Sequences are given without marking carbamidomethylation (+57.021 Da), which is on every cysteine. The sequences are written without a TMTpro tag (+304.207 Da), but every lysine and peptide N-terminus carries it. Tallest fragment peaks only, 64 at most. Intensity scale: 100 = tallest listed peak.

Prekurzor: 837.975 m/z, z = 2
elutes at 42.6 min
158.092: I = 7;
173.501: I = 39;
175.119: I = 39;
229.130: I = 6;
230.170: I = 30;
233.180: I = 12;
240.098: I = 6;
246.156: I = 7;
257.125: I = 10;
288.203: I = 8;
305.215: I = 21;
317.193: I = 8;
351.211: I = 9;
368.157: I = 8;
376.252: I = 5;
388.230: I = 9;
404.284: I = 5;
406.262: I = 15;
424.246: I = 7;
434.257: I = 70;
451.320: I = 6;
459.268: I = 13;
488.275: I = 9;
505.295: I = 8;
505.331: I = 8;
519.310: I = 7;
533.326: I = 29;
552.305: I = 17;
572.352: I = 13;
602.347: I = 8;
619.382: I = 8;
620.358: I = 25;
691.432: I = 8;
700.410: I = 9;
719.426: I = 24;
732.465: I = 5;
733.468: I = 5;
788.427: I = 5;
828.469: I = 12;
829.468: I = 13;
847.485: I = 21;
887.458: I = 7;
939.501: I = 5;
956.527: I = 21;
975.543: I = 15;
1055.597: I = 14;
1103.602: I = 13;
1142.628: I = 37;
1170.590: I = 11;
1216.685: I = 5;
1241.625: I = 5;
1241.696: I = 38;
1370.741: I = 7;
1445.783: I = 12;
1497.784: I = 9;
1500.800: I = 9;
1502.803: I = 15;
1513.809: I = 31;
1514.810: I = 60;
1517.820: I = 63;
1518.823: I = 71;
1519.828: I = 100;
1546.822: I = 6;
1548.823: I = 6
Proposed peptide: EVSVQQQIAAAAR - firm
Modified residues: only the fixed ones
Bond coverage: 12 of 12
Protein's organism: Rattus norvegicus
Precursor neutral mass: 1673.935 Da
Residues whose order the peaks leave open: none
Interpreted peaks: 175.12 (y1 +R); 246.16 (y2 +A); 317.19 (y3 +A); 388.23 (y4 +A); 459.27 (y5 +A); 572.35 (y6 +I); 700.41 (y7 +Q); 828.47 (y8 +Q); 956.53 (y9 +Q); 1055.60 (y10 +V); 1142.63 (y11 +S); 1241.70 (y12 +V); 434.26 (b1 +E); 533.33 (b2 +V); 620.36 (b3 +S); 719.43 (b4 +V); 847.49 (b5 +Q); 975.54 (b6 +Q); 1103.60 (b7 +Q); 1216.69 (b8 +I); 158.09 (y1-NH3); 229.13 (y2-NH3); 939.50 (y9-NH3); 602.35 (b3-H2O); 406.26 (a1); 505.33 (a2); 691.43 (a4); 829.47 (precursor-NH3 2+); 257.13 (int(QQ)); 305.22 (whole tag)

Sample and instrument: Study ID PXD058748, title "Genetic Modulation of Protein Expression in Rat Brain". Species sampled: Rattus norvegicus. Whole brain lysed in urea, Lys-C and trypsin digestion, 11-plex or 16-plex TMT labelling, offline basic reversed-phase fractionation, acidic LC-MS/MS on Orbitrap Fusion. Recorded for this sample: material: whole brain. The protease here was trypsin. Acquisition: HCD on Orbitrap Fusion.